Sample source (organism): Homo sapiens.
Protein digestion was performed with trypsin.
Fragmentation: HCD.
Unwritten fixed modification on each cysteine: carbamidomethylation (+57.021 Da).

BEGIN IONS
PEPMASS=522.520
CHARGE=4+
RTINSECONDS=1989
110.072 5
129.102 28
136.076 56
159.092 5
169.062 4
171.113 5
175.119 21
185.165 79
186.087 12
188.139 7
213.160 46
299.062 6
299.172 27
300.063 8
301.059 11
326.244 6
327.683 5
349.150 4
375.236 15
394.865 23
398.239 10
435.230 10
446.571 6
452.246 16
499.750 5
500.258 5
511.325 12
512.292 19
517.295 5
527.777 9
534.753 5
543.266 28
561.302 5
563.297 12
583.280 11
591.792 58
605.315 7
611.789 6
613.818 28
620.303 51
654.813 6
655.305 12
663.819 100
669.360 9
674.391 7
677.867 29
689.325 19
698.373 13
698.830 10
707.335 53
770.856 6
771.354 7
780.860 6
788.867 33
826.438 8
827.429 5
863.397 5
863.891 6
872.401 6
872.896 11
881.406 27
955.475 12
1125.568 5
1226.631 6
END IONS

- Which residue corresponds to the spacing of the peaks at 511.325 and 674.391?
  The residue matching the gap of 163.066 is tyrosine (Y), residue mass 163.063.

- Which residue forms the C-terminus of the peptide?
  The residue is arginine (R).

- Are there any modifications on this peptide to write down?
  None.

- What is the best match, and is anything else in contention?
  IVIGQYSSGPSETNHWRR 90%

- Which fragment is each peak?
  imm. H 110.072
imm. Y 136.076
imm. W 159.092
IG internal 171.113
y1 175.119
a2 185.165
GQ internal 186.087
b2 213.160
IGQ internal 299.172
b3 326.244
y4^2+ 327.683
GQY internal 349.150
y9^3+ 394.865
VIGQ internal 398.239
y6^2+ 435.230
y7^2+ 499.750
b5 511.325
y3 517.295
y8-NH3^2+ 534.753
y8^2+ 543.266
y9-NH3^2+ 583.280
y9^2+ 591.792
y10-NH3^2+ 611.789
y10^2+ 620.303
y11-H2O^2+ 654.813
y11-NH3^2+ 655.305
y11^2+ 663.819
b6 674.391
y12^2+ 707.335
y13^2+ 788.867
y15-H2O^2+ 872.401
y15-NH3^2+ 872.896
y15^2+ 881.406

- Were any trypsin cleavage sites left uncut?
  The chain stayed uncut after R17, which makes 1.

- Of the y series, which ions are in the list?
  y1, y3, y4, y6, y7, y8, y9, y10, y11, y12, y13 and y15.